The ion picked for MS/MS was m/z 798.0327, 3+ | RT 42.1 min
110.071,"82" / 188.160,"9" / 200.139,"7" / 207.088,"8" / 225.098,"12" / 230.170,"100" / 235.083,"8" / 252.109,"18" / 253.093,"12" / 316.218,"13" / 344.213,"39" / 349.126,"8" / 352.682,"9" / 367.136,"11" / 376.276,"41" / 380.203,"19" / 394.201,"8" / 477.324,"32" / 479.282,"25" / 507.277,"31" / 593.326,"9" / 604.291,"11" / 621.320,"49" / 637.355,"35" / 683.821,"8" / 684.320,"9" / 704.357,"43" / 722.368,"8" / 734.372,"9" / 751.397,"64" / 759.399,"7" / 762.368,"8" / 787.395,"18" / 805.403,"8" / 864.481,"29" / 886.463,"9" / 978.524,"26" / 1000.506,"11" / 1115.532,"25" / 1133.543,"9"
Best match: [TMT6plex]-NYNT[Phospho]M[Oxidation]VNDHNINC[Carbamidomethyl]TK[TMT6plex]
Match confidence: very high, 99%
Monoisotopic mass: 2391.0754 Da | Precursor error: +0.4 ppm | Intensity explained: 79% | Bonds covered: 10 of 14 | Taxon: Plasmodium falciparum | Neutral mass: 2391.076 Da | Order not shown by the fragments: T4-M5, V6-H9
Assigned peaks: 376.276 -> y(1), 477.324 -> y(2), 637.355 -> y(3), 751.397 -> y(4), 864.481 -> y(5), 978.524 -> y(6), 722.368 -> y(10)^2, 344.213 -> b(1), 507.277 -> b(2), 621.320 -> b(3), 734.372 -> y(4)-NH3, 604.291 -> b(3)-NH3, 704.357 -> b(4)-H3PO4, 316.218 -> a(1), 479.282 -> a(2), 593.326 -> a(3), 225.098 -> int(DH-CO), 252.109 -> int(HN), 253.093 -> int(DH), 367.136 -> int(NDH), 110.071 -> immonium H, 230.170 -> intact tag

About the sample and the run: The sample comes from Plasmodium falciparum 3D7. The enzyme used for digestion was trypsin. Fragment spectra were generated by HCD and measured on Orbitrap Eclipse.